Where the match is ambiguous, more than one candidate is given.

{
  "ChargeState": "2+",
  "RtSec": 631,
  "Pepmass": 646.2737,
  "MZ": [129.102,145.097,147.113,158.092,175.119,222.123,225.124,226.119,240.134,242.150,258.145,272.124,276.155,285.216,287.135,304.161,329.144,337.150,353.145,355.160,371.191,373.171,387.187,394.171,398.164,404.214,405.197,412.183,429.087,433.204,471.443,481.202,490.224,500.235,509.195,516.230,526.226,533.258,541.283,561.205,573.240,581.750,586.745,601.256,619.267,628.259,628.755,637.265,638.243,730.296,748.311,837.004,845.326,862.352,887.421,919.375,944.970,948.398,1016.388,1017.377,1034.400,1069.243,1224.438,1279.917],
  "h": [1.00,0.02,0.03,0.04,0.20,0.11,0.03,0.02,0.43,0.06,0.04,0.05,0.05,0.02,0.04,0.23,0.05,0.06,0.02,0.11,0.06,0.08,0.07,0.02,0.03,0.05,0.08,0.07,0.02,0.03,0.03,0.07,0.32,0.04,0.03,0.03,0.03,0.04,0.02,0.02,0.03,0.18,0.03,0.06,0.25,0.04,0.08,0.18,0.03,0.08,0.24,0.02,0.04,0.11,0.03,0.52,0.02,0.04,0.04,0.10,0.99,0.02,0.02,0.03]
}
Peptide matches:
1. EKN(deam)GNEEGEER: 0.99
Modified residues: deamidation on N3; Monoisotopic mass: 1290.5324 Da; Neutral mass: 1290.533 Da
Peak labels: y1-NH3 158.092, y1 175.119, b2-H2O 240.134, b2 258.145, y2-NH3 287.135, y2 304.161, b3-H2O 355.160, b3 373.171, b4-H2O 412.183, y3 433.204, y4 490.224, y9-NH3(2+) 509.195, b5-H2O 526.226, y10-NH3(2+) 573.240, y10(2+) 581.750, y5-H2O 601.256, y5 619.267, prec-H2O(2+) 637.265, y6-H2O 730.296, y6 748.311, y7-NH3 845.326, y7 862.352, y8 919.375, y9-H2O 1016.388, y9-NH3 1017.377, y9 1034.400

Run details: Biological source: Homo sapiens. Recorded for this sample: clinical group: histologically normal; time: adult; material: ovary; extract: SDS-PAGE gel protein fractionation; method: gel fractionation, LTQ Orbitrap Elite; fraction: 07. The sample was digested using trypsin. The method of fragmentation was HCD.